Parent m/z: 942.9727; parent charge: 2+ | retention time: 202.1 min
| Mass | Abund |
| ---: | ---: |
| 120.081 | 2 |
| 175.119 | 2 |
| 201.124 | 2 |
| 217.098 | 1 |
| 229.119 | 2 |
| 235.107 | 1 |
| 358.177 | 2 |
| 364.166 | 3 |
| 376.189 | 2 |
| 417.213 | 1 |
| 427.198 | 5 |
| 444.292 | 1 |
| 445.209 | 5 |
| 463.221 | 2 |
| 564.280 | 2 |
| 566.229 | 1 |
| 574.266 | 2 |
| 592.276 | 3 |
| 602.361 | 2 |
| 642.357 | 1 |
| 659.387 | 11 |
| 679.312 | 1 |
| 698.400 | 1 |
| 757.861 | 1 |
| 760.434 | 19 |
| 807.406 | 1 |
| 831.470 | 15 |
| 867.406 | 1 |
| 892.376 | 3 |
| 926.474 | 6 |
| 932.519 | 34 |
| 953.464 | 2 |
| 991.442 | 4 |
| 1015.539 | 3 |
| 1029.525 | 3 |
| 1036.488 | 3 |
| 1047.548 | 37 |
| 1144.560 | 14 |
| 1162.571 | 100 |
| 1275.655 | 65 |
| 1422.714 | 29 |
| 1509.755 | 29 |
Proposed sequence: EVFSFIDDTATGGTGVLR [firm]
Modifications: none; Chemical formula: C83H129N21O29; Monoisotopic mass: 1883.9265 Da; Intensity explained: 91%; Cleavages seen: 13 of 17; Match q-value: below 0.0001; Order not shown by the fragments: E1-V2, G13-T14, G15-L17
Ions assigned:
120.081: Imm-F
175.119: y1
201.124: a2
217.098: int(FS-H2O)
229.119: b2
235.107: int(FS)
358.177: b3-H2O
376.189: b3
444.292: y4
445.209: b4-H2O
463.221: b4
592.276: b5-H2O
602.361: y6
642.357: y7-NH3
659.387: y7
760.434: y8
831.470: y9
932.519: y10
1029.525: y11-H2O
1047.548: y11
1144.560: y12-H2O
1162.571: y12
1275.655: y13
1422.714: y14
1509.755: y15

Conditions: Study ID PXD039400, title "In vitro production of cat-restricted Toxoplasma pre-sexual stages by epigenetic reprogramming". Species in the dataset: Homo sapiens and Toxoplasma gondii RH. Recorded for this sample: strain: RH AP2XII-1 mAID / AP2XI-2 mAID; material: infected human foreskin fibroblast cells; genotype: AP2XII-1 and AP2XI-2 conditional double knockdown (auxin-inducible degron); treatment: indole-3-acetic acid (AP2 depletion); time: 48 h; medium: DMEM with 10% fetal bovine serum. Proteins were proteolysed with trypsin. Run on Q Exactive HF.